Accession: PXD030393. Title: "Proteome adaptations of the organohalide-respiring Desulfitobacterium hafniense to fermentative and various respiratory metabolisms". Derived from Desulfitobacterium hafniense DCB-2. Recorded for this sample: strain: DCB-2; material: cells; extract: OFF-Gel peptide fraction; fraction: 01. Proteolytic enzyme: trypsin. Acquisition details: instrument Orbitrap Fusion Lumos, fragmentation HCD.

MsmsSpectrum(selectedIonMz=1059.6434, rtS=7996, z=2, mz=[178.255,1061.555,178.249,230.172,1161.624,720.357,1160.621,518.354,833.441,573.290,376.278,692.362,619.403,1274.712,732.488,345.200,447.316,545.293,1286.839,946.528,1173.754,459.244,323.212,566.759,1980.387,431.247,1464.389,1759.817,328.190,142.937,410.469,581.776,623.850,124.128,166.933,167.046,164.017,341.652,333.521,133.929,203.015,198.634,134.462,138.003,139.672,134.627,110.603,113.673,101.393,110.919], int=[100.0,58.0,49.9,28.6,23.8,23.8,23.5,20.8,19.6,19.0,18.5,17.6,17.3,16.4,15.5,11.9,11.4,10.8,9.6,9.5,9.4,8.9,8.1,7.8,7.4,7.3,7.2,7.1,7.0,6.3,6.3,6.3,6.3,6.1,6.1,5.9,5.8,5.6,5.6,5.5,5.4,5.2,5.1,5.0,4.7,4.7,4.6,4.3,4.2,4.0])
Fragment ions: 376.278 -> y1+, 447.316 -> y2+, 518.354 -> y3+, 619.403 -> y4+, 732.488 -> y5+, 345.200 -> b1+, 459.244 -> b2+, 573.290 -> b3+, 720.357 -> b4+, 833.441 -> b5+, 946.528 -> b6+, 1061.555 -> b7+, 1160.621 -> b8+, 431.247 -> a2+, 545.293 -> a3+, 692.362 -> a4+, 328.190 -> int(LDV), 230.172 -> cleaved tag, 1161.624 -> b8+ isotope
Leading candidate: [+229.1629]-DNNFLLDVILITAAK[+229.1629] (0.99)
Mods: a TMT 6/10/11-plex tag on the N-terminus and a TMT 6/10/11-plex tag on K15; Molecular formula: C92[13C]8H166N20[15N]2O27; Calculated mass: 2117.2502 Da; Mass error: +10.4 ppm; Matched intensity: 51%; Bond coverage: 13 of 14; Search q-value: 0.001; Measured neutral mass: 2117.272 Da